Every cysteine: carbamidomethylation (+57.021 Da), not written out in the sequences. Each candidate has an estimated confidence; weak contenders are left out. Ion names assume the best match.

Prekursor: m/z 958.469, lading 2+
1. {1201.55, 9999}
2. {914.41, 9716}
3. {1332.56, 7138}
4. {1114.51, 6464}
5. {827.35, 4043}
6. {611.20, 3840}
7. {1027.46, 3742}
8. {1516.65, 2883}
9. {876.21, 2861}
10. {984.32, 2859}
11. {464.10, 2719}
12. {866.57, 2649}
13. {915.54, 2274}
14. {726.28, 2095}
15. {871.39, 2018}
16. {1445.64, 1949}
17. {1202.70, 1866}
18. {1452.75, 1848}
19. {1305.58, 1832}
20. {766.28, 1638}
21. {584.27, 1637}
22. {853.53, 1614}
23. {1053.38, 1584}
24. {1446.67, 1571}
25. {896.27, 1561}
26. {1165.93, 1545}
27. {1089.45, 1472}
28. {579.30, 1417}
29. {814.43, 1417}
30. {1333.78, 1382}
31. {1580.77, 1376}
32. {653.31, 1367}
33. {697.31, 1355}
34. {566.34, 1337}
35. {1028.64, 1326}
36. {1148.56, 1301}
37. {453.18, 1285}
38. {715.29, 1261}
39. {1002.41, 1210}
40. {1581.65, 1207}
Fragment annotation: 464.10 (y4), 611.20 (y5 +F), 726.28 (y6 +D), 827.35 (y7 +T), 914.41 (y8 +S), 1027.46 (y9 +L), 1114.51 (y10 +S), 1201.55 (y11 +S), 1332.56 (y12 +M), 1445.64 (y13 +L), 1516.65 (y14 +A), 584.27 (b6), 715.29 (b7 +M), 1002.41 (b10 +SSL), 1089.45 (b11 +S), 1305.58 (b13 +TD), 1452.75 (b14 +F), 1580.77 (b15 +K), 896.27 (y8-H2O), 453.18 (b5-H2O), 566.34 (b6-H2O), 697.31 (b7-H2O), 871.39 (b9-H2O), 915.54 (y8+i), 1028.64 (y9+i), 1202.70 (y11+i), 1446.67 (y13+i), 1581.65 (b15+i)
Proposed peptide: TGIQALMSSLSTDFKSTE (confidence 99%)
Mods: none
Molecular formula: C81H134N20O31S
Calculated mass: 1914.9245 Da
Intensity explained: 79%
Cleavages seen: 12 of 17
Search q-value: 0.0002

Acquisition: In terms of species, the sample is from Schizosaccharomyces pombe OY26. Conditions of this sample: strain: oy26; material: whole cell lysate; extract: in-gel digest with GluC. The peptides result from digestion with Glu-C. MS2 spectra: CID, acquired on LTQ Orbitrap Elite. Expect fragment mass errors of up to 0.5 m/z.